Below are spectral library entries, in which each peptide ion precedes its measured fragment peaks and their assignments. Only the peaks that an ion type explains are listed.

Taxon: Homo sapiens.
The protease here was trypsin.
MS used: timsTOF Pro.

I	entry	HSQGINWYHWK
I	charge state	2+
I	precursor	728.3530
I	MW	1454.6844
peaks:
(333.195 7%) [y_2] (470.250 4%) [y_3] (487.208 2%) [internal-WYH] (523.265 4%) [b_5]
(562.260 7%) [b_9++] (633.309 2%) [y_4] (637.308 5%) [b_6] (659.816 4%) [y_10++]
(660.319 5%) [y_10++ isotope] (819.403 4%) [y_5] (823.383 4%) [b_7] (933.436 8%) [y_6]
(986.444 12%) [b_8] (1046.528 2%) [y_7] (1103.540 2%) [y_8] (1123.514 4%) [b_9]
(1214.577 3%) [y_9-NH3] (1231.594 9%) [y_9] (1309.575 4%) [b_10] (1318.627 2%) [y_10]
(1455.694 100%) [precursor]
$$$$
Estimated confidence: almost certain

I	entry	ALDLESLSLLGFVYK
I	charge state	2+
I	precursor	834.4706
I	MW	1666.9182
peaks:
(300.156 49%) [b_3] (556.324 15%) [y_4] (613.339 69%) [y_5] (629.320 19%) [b_6]
(724.386 15%) [b_7-H2O] (726.424 57%) [y_6] (811.434 15%) [b_8-H2O] (839.498 15%) [y_7]
(926.536 68%) [y_8] (1126.654 100%) [y_10] (1255.699 75%) [y_11] (1483.804 17%) [y_13]
$$$$
Estimated confidence: almost certain